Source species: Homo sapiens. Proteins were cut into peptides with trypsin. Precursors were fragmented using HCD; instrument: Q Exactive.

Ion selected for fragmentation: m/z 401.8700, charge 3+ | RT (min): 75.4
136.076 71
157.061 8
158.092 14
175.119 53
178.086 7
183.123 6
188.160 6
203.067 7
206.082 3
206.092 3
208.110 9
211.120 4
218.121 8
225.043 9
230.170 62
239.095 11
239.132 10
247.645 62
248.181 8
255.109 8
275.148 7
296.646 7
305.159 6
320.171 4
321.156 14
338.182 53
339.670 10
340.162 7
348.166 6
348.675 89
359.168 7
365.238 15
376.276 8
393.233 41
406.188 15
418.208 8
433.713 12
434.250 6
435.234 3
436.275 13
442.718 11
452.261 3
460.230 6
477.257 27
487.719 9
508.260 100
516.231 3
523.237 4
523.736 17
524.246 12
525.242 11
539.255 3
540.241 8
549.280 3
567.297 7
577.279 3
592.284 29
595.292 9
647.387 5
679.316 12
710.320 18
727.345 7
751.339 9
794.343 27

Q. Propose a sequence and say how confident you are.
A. [+229.1629]-YDSDRYR
Reliability: confident, 99%

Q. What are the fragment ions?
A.
imm Y	136.076
y1-NH3	158.092
y1	175.119
int(DS)	203.067
tag ion	230.170
y3-NH3++	239.132
y3++	247.645
y4-NH3++	296.646
y4++	305.159
y2-H2O	320.171
y2-NH3	321.156
y2	338.182
y5-H2O++	339.670
y5-NH3++	340.162
y5++	348.675
int(SDR)	359.168
a1	365.238
b1	393.233
y6++	406.188
b5++	433.713
y3-NH3	477.257
b2	508.260
a3	567.297
b3-H2O	577.279
y4-NH3	592.284
b3	595.292
y5-NH3	679.316
b4	710.320
y6-NH3	794.343

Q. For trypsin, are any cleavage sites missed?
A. 1: after R5.

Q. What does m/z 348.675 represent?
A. At m/z 348.675: y5++, corresponding to the last 5 residues (SDRYR), charge 2+.

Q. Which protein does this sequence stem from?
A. Eukaryotic translation initiation factor 4B (EIF4B, P23588), residues 228 to 234.